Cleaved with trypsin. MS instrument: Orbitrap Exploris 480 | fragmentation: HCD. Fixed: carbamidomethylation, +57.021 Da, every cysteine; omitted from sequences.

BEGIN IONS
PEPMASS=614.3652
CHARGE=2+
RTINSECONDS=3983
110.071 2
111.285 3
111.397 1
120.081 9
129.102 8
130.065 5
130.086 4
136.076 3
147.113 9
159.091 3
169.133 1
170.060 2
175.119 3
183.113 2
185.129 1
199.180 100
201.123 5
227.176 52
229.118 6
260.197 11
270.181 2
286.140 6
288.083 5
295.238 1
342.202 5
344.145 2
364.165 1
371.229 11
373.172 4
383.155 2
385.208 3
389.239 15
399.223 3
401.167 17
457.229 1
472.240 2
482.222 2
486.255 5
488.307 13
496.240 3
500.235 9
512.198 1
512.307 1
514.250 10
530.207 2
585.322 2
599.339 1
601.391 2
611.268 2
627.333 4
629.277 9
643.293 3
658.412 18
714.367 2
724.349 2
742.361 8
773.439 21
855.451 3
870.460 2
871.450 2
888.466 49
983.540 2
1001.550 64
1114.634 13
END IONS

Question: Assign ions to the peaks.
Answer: 199.180 is a2; 1001.550 is y9; 227.176 is b2; 888.466 is y8; 773.439 is y7; 658.412 is y6; 401.167 is IDDG internal; 389.239 is y3; 1114.634 is y10; 488.307 is y4; 260.197 is y2; 371.229 is y3-H2O; 147.113 is y1; 129.102 is y1-H2O; 229.118 is ID internal; 286.140 is DGL internal; 201.123 is ID-CO internal; 288.083 is DDG internal; 342.202 is LID internal; 627.333 is b6; 130.086 is y1-NH3; 385.208 is DGLV internal; 399.223 is GLVE internal; 601.391 is y5; 983.540 is y9-H2O; 344.145 is IDD internal; 870.460 is y8-H2O; 270.181 is GLV internal; 457.229 is LIDD internal; 599.339 is a6

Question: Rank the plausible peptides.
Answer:
  ILIDDGLVELK (prob. 0.99)

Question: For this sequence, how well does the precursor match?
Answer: m/z (calc) = 614.3634; error = +3.0 ppm.

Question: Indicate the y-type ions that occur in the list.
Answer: y1, y2, y3, y4, y5, y6, y7, y8, y9 and y10.